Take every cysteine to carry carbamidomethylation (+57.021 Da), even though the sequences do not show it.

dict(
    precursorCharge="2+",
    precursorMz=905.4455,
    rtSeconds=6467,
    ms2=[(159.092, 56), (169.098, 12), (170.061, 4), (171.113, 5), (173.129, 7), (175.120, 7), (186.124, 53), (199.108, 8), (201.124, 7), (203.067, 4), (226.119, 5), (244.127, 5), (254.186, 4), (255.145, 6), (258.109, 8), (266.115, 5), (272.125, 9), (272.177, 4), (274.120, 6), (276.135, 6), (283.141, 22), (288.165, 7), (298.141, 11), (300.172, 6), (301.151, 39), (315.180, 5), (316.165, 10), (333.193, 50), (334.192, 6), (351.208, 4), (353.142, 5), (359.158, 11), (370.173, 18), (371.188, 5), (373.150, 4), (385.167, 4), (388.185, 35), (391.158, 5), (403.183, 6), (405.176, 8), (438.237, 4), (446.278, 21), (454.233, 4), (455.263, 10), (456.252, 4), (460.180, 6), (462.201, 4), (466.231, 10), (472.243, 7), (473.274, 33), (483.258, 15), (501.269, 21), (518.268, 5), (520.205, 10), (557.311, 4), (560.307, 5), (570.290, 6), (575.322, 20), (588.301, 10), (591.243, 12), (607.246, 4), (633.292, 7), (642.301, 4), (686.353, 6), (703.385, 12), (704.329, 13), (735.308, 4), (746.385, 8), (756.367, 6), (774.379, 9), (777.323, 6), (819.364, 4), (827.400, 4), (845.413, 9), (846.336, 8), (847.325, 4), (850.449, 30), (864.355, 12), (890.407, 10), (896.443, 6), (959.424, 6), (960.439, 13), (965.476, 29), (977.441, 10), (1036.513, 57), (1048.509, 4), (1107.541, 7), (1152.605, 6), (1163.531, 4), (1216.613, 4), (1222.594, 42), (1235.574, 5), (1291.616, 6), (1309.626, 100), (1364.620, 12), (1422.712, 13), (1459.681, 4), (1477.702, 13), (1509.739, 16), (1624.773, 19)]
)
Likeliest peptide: GKDSISWADFQELWK
ID confidence: 0.99
Modified residues: none
Error: +1.7 ppm
Bond coverage: 12 of 14
What each peak is: [(159.092, "Imm-W"), (169.098, "b2-NH3+"), (173.129, "internal SI-CO"), (186.124, "b2+"), (201.124, "internal SI"), (203.067, "internal DS"), (258.109, "internal QE"), (272.177, "internal LW-CO"), (274.120, "internal SW"), (276.135, "internal FQ"), (283.141, "b3-H2O+"), (300.172, "internal LW"), (301.151, "b3+"), (315.180, "y2-H2O+"), (316.165, "y2-NH3+"), (333.193, "y2+"), (370.173, "b4-H2O+"), (373.150, "internal WAD"), (388.185, "b4+"), (403.183, "internal DSIS"), (405.176, "internal FQE"), (446.278, "y3+"), (462.201, "internal ADFQ"), (473.274, "a5+"), (483.258, "b5-H2O+"), (501.269, "b5+"), (520.205, "internal DFQE"), (557.311, "y4-H2O+"), (560.307, "a6+"), (570.290, "b6-H2O+"), (575.322, "y4+"), (588.301, "b6+"), (686.353, "y5-NH3+"), (703.385, "y5+"), (746.385, "a7+"), (756.367, "b7-H2O+"), (774.379, "b7+"), (827.400, "b8-H2O+"), (845.413, "b8+"), (850.449, "y6+"), (896.443, "prec-H2O++"), (960.439, "b9+"), (965.476, "y7+"), (1036.513, "y8+"), (1222.594, "y9+"), (1235.574, "b11+"), (1291.616, "y10-H2O+"), (1309.626, "y10+"), (1364.620, "b12+"), (1422.712, "y11+"), (1459.681, "b13-H2O+"), (1477.702, "b13+"), (1509.739, "y12+"), (1624.773, "y13+")]

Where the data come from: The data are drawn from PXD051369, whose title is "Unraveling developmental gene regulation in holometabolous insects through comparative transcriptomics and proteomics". Biological source: Bombyx mori. The sample: material: whole animal; time: pupa, day 3 post-pupation; stage: pupa. The proteins had been digested by trypsin. Acquired on Orbitrap Exploris 480 with HCD.